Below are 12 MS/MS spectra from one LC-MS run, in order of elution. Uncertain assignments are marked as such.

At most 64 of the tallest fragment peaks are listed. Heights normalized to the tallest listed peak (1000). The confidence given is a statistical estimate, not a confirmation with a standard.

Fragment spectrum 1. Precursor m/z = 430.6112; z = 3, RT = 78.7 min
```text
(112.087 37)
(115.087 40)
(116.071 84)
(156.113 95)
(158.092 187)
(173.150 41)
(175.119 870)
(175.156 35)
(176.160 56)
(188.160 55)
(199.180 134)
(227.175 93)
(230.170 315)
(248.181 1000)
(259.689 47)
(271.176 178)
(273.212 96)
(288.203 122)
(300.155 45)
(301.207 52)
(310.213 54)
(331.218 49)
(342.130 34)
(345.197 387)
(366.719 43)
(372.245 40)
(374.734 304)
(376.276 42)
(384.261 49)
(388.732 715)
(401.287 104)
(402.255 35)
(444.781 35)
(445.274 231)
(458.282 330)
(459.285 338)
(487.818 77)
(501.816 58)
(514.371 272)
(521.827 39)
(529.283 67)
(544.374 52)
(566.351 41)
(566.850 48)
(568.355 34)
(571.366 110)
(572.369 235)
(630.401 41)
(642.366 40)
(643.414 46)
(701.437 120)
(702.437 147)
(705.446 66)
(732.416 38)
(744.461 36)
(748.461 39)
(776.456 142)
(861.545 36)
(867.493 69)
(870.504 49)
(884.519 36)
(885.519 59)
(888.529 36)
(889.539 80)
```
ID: [+229.1629]-TPLFISLLR with an M+1 precursor
Reliability: 0.80
Could also be: none
Measured neutral mass: 1288.812 Da (M+1 peak)
Annotation: y1 = 175.12, cleaved tag = 230.17, y6^2 = 374.73, y1-NH3 = 158.09, y2-NH3 = 271.18, y2 = 288.20, y3 = 401.29, b6 iso1 = 889.54, y5^2 = 301.21, b1 = 331.22, y3-NH3 = 384.26, y6 = 748.46, imm. R-NH3 = 112.09, y7 = 861.55, b6 = 888.53

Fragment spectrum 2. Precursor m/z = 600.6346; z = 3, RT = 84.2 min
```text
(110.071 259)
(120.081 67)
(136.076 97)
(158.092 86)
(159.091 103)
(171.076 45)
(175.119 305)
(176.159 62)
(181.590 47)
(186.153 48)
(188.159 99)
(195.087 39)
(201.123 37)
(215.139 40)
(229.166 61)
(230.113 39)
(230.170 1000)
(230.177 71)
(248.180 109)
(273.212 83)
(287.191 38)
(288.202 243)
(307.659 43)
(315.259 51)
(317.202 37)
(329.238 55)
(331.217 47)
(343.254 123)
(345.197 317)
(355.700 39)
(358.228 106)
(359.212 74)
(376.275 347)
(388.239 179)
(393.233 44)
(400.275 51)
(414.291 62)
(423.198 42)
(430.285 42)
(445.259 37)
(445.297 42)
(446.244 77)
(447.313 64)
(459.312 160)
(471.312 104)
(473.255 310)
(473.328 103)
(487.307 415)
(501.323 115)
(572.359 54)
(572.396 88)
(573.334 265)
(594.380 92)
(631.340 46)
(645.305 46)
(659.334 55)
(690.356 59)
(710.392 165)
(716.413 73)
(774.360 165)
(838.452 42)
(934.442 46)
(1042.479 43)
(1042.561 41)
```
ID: [+229.1629]-N[+0.9840]QWDSTQHGVELR
Reliability: 0.99
Could also be: none
Measured neutral mass: 1798.882 Da
Stretches of unproven order: S5-T6, G9-E11
Annotation: cleaved tag = 230.17, b1 = 345.20, b2 = 473.26, y1 = 175.12, y5 = 573.33, imm. H = 110.07, y2 = 288.20, y6 = 710.39, b4 = 774.36, imm. W = 159.09, y1-NH3 = 158.09, b3 = 659.33, a3 = 631.34, int. HGVE = 423.20, y7 = 838.45, y6^2 = 355.70, a2 = 445.26, a1 = 317.20

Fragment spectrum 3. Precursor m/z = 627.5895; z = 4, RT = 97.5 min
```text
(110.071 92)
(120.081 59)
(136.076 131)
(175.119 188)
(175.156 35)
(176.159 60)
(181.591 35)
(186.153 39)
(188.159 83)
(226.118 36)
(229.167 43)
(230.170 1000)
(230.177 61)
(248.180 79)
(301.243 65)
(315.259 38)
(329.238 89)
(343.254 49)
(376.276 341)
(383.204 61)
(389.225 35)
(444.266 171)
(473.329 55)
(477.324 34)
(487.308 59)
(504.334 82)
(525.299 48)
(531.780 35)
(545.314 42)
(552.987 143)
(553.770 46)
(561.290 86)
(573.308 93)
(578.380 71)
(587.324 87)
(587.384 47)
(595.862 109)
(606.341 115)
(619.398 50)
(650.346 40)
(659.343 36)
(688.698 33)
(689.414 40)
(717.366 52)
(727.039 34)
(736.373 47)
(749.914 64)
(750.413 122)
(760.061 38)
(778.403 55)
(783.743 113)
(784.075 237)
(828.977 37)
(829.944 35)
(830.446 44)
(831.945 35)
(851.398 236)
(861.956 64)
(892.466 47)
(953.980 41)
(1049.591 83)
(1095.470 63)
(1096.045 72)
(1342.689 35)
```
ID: not identified
Measured neutral mass: 2506.329 Da

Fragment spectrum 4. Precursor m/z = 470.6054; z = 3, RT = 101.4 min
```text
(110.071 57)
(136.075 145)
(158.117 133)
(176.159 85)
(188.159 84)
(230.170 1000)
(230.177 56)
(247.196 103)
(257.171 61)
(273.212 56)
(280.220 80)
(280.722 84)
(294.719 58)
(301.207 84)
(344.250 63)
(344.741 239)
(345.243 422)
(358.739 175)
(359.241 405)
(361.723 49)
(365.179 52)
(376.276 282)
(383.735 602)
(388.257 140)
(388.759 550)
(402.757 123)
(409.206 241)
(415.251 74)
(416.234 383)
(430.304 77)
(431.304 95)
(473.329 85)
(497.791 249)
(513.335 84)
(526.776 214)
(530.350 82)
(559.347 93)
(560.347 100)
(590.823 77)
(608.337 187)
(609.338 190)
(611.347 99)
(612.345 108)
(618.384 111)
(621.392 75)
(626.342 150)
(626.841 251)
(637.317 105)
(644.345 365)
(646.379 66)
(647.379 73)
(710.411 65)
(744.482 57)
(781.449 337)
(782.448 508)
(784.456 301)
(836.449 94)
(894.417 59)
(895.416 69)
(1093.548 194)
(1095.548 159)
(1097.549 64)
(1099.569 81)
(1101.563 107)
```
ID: [+229.1629]-ADIDLTGPK[+229.1629] with a sodium ion in place of a proton (+21.982 Da) (unlocalised)
Reliability: 0.40
Could also be: none
Measured neutral mass: 1408.794 Da
Annotation: cleaved tag = 230.17, b2 = 416.23, y1 = 376.28, y7^2 = 497.79, y2 = 473.33, b1 = 301.21, y3 = 530.35, y5 = 744.48, a1 = 273.21

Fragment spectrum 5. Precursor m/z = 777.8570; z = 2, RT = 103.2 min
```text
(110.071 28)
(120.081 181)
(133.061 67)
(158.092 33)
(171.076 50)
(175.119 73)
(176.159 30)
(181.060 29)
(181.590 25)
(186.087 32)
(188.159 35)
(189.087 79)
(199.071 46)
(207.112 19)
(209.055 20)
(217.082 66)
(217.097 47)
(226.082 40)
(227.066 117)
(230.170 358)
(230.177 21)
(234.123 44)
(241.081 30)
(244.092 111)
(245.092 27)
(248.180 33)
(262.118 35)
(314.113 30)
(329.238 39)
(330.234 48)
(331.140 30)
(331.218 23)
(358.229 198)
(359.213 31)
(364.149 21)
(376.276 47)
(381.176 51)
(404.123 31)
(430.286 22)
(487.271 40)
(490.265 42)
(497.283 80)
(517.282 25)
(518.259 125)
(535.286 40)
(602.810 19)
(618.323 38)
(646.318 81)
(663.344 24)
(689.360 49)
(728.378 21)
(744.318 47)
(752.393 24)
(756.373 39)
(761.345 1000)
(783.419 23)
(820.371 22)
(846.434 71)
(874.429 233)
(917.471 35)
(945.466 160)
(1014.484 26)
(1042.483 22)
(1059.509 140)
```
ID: [+229.1629]-QC[+57.0215]QDLANFSEN
Reliability: 0.99
Could also be: none
Measured neutral mass: 1553.699 Da
Stretches of unproven order: F8-E10
Annotation: b4 = 761.35, cleaved tag = 230.17, b5 = 874.43, b1 = 358.23, imm. F = 120.08, b6 = 945.47, b7 = 1059.51, b2 = 518.26, y2-H2O = 244.09, b3 = 646.32, int. SE-CO = 189.09, a5 = 846.43, y1 = 133.06, int. SE = 217.08, a1 = 330.23, b4-NH3 = 744.32, int. SE-H2O = 199.07, int. NF-CO = 234.12, a2 = 490.27, a3 = 618.32, int. NF = 262.12, a6 = 917.47, int. AN-CO = 158.09, int. AN = 186.09, int. C[+57.0215]QD = 404.12, b7-NH3 = 1042.48, int. FSE = 364.15

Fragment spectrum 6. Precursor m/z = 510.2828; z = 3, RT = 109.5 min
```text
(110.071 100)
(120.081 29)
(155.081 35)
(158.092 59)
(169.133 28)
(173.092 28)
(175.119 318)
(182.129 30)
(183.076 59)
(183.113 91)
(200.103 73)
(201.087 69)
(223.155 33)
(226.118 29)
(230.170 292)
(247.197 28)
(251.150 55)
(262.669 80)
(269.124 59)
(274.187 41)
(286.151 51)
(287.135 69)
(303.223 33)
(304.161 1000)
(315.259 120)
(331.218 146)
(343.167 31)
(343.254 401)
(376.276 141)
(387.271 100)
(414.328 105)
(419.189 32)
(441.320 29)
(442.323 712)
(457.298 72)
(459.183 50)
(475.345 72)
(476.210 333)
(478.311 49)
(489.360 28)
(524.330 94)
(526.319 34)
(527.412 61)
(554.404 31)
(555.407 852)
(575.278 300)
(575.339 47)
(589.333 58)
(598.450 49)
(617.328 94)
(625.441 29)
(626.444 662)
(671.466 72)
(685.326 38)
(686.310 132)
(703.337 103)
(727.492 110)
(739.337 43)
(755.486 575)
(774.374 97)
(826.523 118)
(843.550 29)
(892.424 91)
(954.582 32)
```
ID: [+229.1629]-TPFSDDIHLVR
Reliability: 0.85
Could also be: none
From protein: Hydroxysteroid 11-beta dehydrogenase 1 (HSD11B1, A0A8D1YAN3)
Species: Sus scrofa
Measured neutral mass: 1527.827 Da
Stretches of unproven order: P2-F3, S4-D6
Annotation: y1 = 175.12, cleaved tag = 230.17, b1 = 331.22, imm. H = 110.07, y3 = 387.27, y4 = 524.33, b6 = 892.42, y4^2 = 262.67, y1-NH3 = 158.09, b3 = 575.34, y2 = 274.19, a1 = 303.22, imm. F = 120.08

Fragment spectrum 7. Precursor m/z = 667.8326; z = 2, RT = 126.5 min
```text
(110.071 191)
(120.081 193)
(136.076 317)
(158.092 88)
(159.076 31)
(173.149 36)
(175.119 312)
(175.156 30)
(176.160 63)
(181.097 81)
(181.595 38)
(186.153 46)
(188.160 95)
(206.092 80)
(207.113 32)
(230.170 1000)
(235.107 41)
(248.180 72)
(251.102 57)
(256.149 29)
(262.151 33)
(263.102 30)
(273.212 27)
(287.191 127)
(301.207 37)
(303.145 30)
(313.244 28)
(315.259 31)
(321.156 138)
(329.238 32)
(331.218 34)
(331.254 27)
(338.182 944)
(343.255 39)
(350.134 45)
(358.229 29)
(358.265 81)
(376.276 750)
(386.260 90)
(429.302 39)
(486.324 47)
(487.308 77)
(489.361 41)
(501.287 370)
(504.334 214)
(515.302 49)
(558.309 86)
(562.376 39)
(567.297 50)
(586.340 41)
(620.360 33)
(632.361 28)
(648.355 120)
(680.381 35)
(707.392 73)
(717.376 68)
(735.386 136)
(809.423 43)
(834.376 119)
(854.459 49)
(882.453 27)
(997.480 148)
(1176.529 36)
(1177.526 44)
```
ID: [+229.1629]-GVDFSFDYR
Reliability: 0.99
Could also be: none
Measured neutral mass: 1333.651 Da
Stretches of unproven order: none
Annotation: cleaved tag = 230.17, y2 = 338.18, b3 = 501.29, imm. Y = 136.08, y1 = 175.12, imm. F = 120.08, b7 = 997.48, y2-NH3 = 321.16, b5 = 735.39, b1 = 287.19, b4 = 648.36, y6 = 834.38, b2 = 386.26, y1-NH3 = 158.09, a2 = 358.27, a5 = 707.39, b5-H2O = 717.38, a6 = 854.46, int. DFS = 350.13, int. FS = 235.11, a4 = 620.36, int. FS-CO = 207.11, int. DF = 263.10, b6 = 882.45

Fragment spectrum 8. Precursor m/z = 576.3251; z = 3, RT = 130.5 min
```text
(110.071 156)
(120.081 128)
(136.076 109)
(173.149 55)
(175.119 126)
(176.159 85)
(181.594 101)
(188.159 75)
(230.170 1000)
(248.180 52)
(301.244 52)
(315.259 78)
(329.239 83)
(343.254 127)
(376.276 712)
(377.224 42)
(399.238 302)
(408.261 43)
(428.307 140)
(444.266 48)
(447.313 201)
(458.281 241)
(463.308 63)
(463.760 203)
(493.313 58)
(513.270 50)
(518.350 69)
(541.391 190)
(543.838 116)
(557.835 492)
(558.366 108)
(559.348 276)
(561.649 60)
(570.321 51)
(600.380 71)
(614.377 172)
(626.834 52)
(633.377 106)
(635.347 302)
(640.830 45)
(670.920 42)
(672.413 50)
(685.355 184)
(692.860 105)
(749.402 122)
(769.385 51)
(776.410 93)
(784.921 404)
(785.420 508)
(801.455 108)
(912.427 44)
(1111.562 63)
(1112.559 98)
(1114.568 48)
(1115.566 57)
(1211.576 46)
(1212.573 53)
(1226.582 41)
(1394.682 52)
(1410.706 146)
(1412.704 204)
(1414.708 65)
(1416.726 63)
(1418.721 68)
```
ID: [+229.1629]-LDTLEETVQAK[+229.1629] with a sodium ion in place of a proton (+21.982 Da) (unlocalised)
Reliability: 0.90
Could also be: none
Measured neutral mass: 1725.953 Da
Annotation: cleaved tag = 230.17, y1 = 376.28, y9^2 = 635.35, b2 = 458.28, y6^2 = 463.76, y2 = 447.31, b1 = 343.25, b5 = 801.46, y10^2 = 692.86, a1 = 315.26, y9-NH3^2 = 626.83, parent-H2O^3 = 570.32, b4 = 672.41

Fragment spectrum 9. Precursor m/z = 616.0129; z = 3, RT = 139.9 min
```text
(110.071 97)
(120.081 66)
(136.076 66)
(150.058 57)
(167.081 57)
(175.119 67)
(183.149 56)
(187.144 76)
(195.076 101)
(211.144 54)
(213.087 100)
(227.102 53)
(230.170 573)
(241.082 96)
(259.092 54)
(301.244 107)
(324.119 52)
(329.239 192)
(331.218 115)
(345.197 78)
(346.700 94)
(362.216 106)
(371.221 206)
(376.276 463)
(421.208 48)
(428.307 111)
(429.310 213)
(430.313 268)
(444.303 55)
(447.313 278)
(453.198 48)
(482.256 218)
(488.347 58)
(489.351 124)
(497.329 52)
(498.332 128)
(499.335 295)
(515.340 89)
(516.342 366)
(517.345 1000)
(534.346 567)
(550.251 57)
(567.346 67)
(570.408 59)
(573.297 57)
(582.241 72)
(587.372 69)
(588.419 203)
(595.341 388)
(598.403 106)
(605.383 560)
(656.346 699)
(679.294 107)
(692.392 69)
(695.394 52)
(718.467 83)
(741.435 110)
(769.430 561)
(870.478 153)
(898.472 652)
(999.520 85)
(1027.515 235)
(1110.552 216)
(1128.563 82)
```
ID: [+229.1629]-TIDD[-18.0106]LEETLASAK[+229.1629]
Reliability: 0.45
Could also be: [+229.1629]-TID[-18.0106]DLEETLASAK[+229.1629] (prob. 0.45)
Measured neutral mass: 1845.017 Da
Annotation under the best match: b4 = 656.35, b6 = 898.47, cleaved tag = 230.17, y3 = 534.35, b5 = 769.43, y4 = 605.38, y1 = 376.28, y2 = 447.31, b7 = 1027.52, b8-H2O = 1110.55, a6 = 870.48, b1 = 331.22, a5 = 741.44, int. EE-H2O = 241.08, a7 = 999.52, y5 = 718.47, b8 = 1128.56, y4-H2O = 587.37, b2 = 444.30, int. EE = 259.09

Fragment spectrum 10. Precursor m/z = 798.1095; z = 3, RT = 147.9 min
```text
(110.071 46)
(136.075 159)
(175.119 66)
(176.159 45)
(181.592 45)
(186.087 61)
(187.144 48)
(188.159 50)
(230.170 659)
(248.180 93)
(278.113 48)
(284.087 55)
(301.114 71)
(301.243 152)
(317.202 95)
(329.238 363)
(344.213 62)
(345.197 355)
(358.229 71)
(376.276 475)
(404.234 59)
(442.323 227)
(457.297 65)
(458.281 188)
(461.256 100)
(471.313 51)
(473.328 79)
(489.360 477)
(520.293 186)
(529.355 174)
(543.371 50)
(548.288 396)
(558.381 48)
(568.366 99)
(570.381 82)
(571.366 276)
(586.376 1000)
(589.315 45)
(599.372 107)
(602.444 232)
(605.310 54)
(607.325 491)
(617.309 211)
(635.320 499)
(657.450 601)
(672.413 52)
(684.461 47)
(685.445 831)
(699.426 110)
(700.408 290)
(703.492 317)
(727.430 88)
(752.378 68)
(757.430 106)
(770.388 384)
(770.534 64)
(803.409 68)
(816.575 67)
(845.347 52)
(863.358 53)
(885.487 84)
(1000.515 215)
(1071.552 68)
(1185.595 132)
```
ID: [+229.1629]-N[+0.9840]LLEGQDANYNNLTIIK[+229.1629]
Reliability: 0.99
Could also be: none
Measured neutral mass: 2391.307 Da
Stretches of unproven order: Y10-N12
Annotation: cleaved tag = 230.17, y2 = 489.36, y1 = 376.28, b1 = 345.20, y4 = 703.49, b4 = 700.41, b3 = 571.37, y3 = 602.44, b7 = 1000.52, b2 = 458.28, imm. Y = 136.08, b9 = 1185.60, b5 = 757.43, a1 = 317.20, b6 = 885.49, int. GQD = 301.11, b8 = 1071.55, y5 = 816.58, y6-NH3^2 = 457.30, a4 = 672.41, a3 = 543.37

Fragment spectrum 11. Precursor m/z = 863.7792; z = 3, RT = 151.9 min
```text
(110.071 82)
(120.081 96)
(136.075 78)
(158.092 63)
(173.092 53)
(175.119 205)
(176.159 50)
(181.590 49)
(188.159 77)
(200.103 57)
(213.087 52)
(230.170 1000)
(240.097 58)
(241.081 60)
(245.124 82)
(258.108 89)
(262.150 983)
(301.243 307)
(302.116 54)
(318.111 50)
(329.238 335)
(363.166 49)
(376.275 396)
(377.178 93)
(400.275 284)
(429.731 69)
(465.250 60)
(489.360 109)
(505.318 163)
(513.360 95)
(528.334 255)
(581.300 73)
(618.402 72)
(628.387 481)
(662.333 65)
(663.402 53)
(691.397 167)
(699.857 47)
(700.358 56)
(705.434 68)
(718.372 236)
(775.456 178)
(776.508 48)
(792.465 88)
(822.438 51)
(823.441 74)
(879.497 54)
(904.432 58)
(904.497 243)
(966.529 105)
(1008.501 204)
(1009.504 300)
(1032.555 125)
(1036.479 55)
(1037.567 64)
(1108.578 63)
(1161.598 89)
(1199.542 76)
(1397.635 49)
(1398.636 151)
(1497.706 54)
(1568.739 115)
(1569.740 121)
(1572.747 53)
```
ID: [+229.1629]-MYGSQEGGSIDEDTLSSILK[+229.1629] with an M+1 precursor
Reliability: 0.60
Could also be: [+229.1629]-EM[+15.9949]MPGTSASK[+229.1629]DSTTWEK[+229.1629] (prob. 0.05)
Measured neutral mass: 2588.316 Da (M+1 peak)
Annotation under the best match: cleaved tag = 230.17, y1 = 376.28, y2 = 489.36, imm. Y = 136.08, y14-H2O^2 = 823.44, b3 = 581.30, y5 = 776.51

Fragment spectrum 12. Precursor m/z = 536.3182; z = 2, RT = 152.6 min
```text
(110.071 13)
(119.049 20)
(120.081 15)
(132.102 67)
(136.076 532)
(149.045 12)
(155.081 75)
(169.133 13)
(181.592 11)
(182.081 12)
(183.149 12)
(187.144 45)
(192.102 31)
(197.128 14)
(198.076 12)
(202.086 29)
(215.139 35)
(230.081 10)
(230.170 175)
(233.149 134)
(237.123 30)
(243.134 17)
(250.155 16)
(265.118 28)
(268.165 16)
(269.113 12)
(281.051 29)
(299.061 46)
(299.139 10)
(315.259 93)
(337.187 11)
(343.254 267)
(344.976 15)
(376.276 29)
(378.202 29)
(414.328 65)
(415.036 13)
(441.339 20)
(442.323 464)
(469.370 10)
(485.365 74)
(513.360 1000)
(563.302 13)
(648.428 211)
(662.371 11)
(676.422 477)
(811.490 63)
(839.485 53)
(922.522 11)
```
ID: [+229.1629]-LVAYYTL
Reliability: 0.99
Could also be: none
Measured neutral mass: 1070.622 Da
Stretches of unproven order: none
Annotation: b3 = 513.36, imm. Y = 136.08, b4 = 676.42, b2 = 442.32, b1 = 343.25, a4 = 648.43, cleaved tag = 230.17, y2 = 233.15, a1 = 315.26, a3 = 485.37, y1 = 132.10, a2 = 414.33, a5 = 811.49, b5 = 839.49, y2-H2O = 215.14, int. YT-CO = 237.12, y3-H2O = 378.20, int. YT = 265.12, b6-H2O = 922.52

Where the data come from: Material from Sus scrofa domesticus was analysed. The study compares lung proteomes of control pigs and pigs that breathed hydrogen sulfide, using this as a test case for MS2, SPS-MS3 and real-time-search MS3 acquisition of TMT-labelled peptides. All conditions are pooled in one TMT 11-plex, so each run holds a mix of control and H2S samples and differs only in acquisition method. The proteins were cleaved with trypsin. The spectra come from Orbitrap Fusion Lumos, and fragmentation was by HCD.